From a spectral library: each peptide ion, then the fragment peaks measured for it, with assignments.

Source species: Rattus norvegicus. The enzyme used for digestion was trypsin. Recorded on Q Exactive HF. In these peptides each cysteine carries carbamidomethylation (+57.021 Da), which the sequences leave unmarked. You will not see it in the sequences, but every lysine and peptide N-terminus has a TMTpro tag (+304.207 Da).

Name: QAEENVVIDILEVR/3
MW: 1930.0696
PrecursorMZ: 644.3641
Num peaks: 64
120.081 5
158.092 3 y1-NH3
173.092 2 internal AE-CO
175.119 15 y1
185.165 6
186.124 4
201.087 4 internal AE
201.123 4 internal ID-CO
226.082 8 internal EN-H2O
229.118 6 internal ID
241.082 6 internal EE-H2O
242.114 6
243.134 3 internal LE
244.093 8 internal EN
252.659 2
257.161 4 y2-NH3
259.092 6 internal EE
274.187 21 y2
280.129 3
305.214 4 cleaved tag
328.187 6 internal VID
342.202 6 internal IDI
355.125 2
374.232 3
403.230 8 y3
418.299 6
433.273 27 b1
438.753 3
451.320 3
471.244 3 internal DILE
487.284 4 b2-NH3
504.310 31 b2
515.280 3
516.314 14 y4
519.346 7
585.820 3
605.357 4 a3
618.415 15
629.398 44 y5
632.348 2
633.353 56 b3
727.399 2 y6-NH3
734.401 4 a4
744.426 58 y6
747.457 21
761.392 3
762.395 52 b4
831.416 3
848.443 7 a5
857.509 88 y7
858.429 3 b5-H2O
859.411 3 b5-NH3
875.436 5
876.438 100 b5
876.501 14
947.531 11
956.577 74 y8
957.496 3 b6-H2O
958.481 3 b6-NH3
975.506 44 b6
1055.646 8 y9
1074.575 6 b7
1169.689 3 y10
1188.643 5
Est. probability: 99%